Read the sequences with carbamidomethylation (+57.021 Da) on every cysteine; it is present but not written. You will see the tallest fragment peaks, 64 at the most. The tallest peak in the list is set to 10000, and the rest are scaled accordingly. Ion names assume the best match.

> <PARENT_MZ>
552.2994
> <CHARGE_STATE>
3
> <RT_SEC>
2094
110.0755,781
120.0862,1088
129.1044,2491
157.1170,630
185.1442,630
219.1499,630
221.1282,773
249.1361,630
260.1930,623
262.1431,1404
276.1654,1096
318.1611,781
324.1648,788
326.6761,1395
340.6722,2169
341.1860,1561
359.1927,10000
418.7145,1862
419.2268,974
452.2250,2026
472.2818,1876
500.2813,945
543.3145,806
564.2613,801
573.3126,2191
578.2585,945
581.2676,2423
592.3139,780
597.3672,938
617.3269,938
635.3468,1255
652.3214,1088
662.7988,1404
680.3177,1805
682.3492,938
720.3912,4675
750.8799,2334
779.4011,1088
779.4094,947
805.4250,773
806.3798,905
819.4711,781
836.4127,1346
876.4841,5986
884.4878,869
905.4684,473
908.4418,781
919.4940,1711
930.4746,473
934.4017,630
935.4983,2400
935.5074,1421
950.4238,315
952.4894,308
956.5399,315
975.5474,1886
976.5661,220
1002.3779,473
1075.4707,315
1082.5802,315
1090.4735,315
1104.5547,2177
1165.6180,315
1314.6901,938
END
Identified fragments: y1-H2O (129.1044) | y2 (262.1431) | b6++ (340.6722) | y3-H2O (341.1860) | y3 (359.1927) | b8++ (418.7145) | b4 (452.2250) | y4 (472.2818) | y5 (573.3126) | b5 (581.2676) | b11++ (592.3139) | b6 (680.3177) | y6 (720.3912) | b7 (779.4011) | y7 (819.4711) | b8 (836.4127) | y8 (876.4841) | b9 (935.4983) | y9 (975.5474) | y9 M+1 (976.5661) | b10 (1082.5802) | b11-H2O (1165.6180)
Rank 1: KEGHEVVGVFTIPDK, highly likely, 90%
PTMs: none
Explained intensity: 57%
Cleavages seen: 10 of 14
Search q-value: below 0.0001
Order not shown by the fragments: K1-H4, D14-K15

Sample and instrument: The proteins underwent trypsin digestion.